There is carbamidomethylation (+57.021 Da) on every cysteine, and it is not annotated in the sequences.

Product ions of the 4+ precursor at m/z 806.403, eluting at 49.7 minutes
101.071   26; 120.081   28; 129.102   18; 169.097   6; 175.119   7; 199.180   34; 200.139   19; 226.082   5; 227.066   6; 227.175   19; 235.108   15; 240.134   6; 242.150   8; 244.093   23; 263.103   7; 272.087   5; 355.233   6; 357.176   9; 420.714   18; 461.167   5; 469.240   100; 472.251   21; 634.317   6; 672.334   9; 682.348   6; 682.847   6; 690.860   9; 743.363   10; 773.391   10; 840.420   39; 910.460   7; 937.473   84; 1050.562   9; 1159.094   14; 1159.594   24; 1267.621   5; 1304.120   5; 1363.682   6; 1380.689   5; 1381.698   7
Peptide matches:
1. ILQDFSSDPSSNLSSHSLEKLPPAAEPAER (confidence 90%)
Modified residues: none
Formula: C139H220N38O50
Cleavages seen: 10 of 29
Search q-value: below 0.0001
Protein: Extracellular serine/threonine protein kinase FAM20C (FAM20C, Q8IXL6)
Neutral mass: 3221.583 Da
Ion assignments:
175.119	y1
472.251	y4
672.334	y6
743.363	y7
840.420	y8
420.714	y8++
937.473	y9
469.240	y9++
1050.562	y10
1159.094	y22++
227.175	b2
355.233	b3
1267.621	b24-NH3++
199.180	a2
169.097	internal PA
235.108	internal FS
240.134	internal PAA
242.150	internal LQ
244.093	internal QD
263.103	internal DF
357.176	internal LQD
101.071	Q immonium
120.081	F immonium
1159.594	y22++ 13C

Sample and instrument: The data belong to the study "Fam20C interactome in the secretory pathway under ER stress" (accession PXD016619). The analysed material came from Homo sapiens. For digestion, trypsin was used. Data were collected with HCD fragmentation on Q Exactive.